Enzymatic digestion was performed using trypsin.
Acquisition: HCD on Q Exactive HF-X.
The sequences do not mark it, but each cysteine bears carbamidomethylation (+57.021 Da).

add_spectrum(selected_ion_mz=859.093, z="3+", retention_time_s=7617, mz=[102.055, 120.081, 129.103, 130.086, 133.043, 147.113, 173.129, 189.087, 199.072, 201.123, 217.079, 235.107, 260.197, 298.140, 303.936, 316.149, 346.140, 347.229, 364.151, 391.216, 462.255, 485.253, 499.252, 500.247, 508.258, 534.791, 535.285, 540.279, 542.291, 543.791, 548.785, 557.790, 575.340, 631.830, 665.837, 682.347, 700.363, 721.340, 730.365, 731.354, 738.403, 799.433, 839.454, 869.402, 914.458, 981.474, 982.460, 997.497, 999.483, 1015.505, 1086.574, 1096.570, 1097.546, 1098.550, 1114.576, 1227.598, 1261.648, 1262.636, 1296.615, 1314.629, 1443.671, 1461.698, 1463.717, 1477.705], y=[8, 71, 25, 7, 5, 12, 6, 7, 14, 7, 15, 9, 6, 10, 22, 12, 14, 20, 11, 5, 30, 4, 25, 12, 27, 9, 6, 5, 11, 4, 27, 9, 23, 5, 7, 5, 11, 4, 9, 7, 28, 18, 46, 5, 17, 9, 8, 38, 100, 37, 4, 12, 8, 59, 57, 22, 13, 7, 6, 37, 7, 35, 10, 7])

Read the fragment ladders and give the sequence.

The precursor's neutral mass is 2574.257 Da, given m/z 859.093 and charge 3+.

y ladder as read from the C-terminus, with water plus a proton (19.018) as the base:
y1 147.113: +128.095 = K
y2 260.197: +113.084 = L/I
y3 347.229: +87.032 = S
y4 462.255: +115.026 = D
y5 575.340: +113.085 = L/I
y6 738.403: +163.063 = Y
y7 839.454: +101.051 = T
y8 999.483: +160.029 = C(+57.02)
y9 1098.550: +99.067 = V
y10 1227.598: +129.048 = E
y11 1314.629: +87.031 = S
y12 1461.698: +147.069 = F
How far from the last y ion to MH+? 1113.57 = a gap, not read here

Series: b; read from: N-terminus; start: a proton (1.007):
b(n) 542.291: +541.284 = a gap, not read here
b(n) 700.363: +158.072 = possibly A + S, or G + T
b(n) 799.433: +99.070 = V
b(n) 914.458: +115.025 = D
b(n) 1015.505: +101.047 = T
b(n) 1114.576: +99.071 = V
b(n) 1261.648: +147.072 = F
b(n) 1477.705: +216.057 = possibly D + T, or E + S

So far the sequence reads (541.284 Da)(158.072 Da)VDTVFSEVCTYLDSLK, with masses in place of the unread parts. Each L may be isoleucine.

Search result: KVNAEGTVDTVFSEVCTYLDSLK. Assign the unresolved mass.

KVNAE accounts for the 541.284 gap (calc. 541.286).
GT accounts for the 158.072 gap (calc. 158.069).
The peptide's calculated mass is 2574.252 Da.

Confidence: 0.99
Fragment assignments:
- 147.11: y1 +K
- 260.20: y2 +L
- 347.23: y3 +S
- 462.26: y4 +D
- 575.34: y5 +L
- 738.40: y6 +Y
- 839.45: y7 +T
- 999.48: y8 +C
- 500.25: y8++
- 1098.55: y9 +V
- 1227.60: y10 +E
- 1314.63: y11 +S
- 1461.70: y12 +F
- 731.35: y12++
- 542.29: b5
- 700.36: b7 +GT
- 799.43: b8 +V
- 914.46: b9 +D
- 1015.51: b10 +T
- 508.26: b10++
- 1114.58: b11 +V
- 557.79: b11++
- 1261.65: b12 +F
- 1477.71: b14 +SE
- 129.10: y1-H2O
- 130.09: y1-NH3
- 981.47: y8-H2O
- 982.46: y8-NH3
- 1296.62: y11-H2O
- 1443.67: y12-H2O
- 682.35: b7-H2O
- 391.22: b8-H2O++
- 997.50: b10-H2O
- 499.25: b10-H2O++
- 1096.57: b11-H2O
- 1097.55: b11-NH3
- 548.79: b11-H2O++
- 665.84: b13-H2O++
- 730.37: b14-H2O++
- 1086.57: a11
- 173.13: internal-TV-CO
- 201.12: internal-TV
- 235.11: internal-FS
- 298.14: internal-TVD-H2O
- 316.15: internal-TVD
- 346.14: internal-FSE-H2O
- 364.15: internal-FSE
- 102.06: E immonium
- 120.08: F immonium
- 133.04: C(cam) immonium